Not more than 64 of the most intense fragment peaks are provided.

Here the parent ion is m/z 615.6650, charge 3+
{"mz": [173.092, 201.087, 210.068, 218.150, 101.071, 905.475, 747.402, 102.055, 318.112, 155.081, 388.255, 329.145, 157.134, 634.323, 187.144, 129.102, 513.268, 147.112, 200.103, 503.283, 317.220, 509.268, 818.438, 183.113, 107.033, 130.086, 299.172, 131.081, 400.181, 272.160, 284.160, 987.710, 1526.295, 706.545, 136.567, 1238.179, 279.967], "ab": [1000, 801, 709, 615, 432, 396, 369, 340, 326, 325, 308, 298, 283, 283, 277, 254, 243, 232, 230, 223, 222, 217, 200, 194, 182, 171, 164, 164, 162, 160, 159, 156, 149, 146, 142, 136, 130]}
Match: AEQALNVTLSAIMDAVAK
Conf.: 99%
PTMs: none | Monoisotopic mass: 1843.9713 Da | Mass error: +1.0 ppm | Explained intensity: 69% | Cleavages seen: 13 of 17 | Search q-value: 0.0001 | Protein: DNA-binding protein HU family (hupB2, Q0K5I0) | Residues: 22-39 | Observed mass: 1843.973 Da
Annotation: y1 (147.112), y2 (218.150), y3 (317.220), y4 (388.255), y5 (503.283), y6 (634.323), y7 (747.402), y8 (818.438), y9 (905.475), b2 (201.087), b3 (329.145), b4 (400.181), b5 (513.268), y1-H2O (129.102), y1-NH3 (130.086), a2 (173.092), internal QA (200.103), internal LSA (272.160), internal ALN (299.172), internal MDA (318.112), imm Q (101.071), imm E (102.055)

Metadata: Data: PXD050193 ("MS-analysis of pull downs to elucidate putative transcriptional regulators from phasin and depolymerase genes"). This one is from Cupriavidus necator H16. Recorded for this sample: strain: Re2058/pCB113 (derived from H16); material: promoter pull-down eluate from crude protein extract; medium: mineral salts medium with canola oil and urea; treatment: promoter DNA pull-down. Digestion was done with trypsin. Mass spectrometer used: Q Exactive HF. These are deconvoluted peaks, so an ion of higher charge, the precursor included, can appear at its 1+ m/z.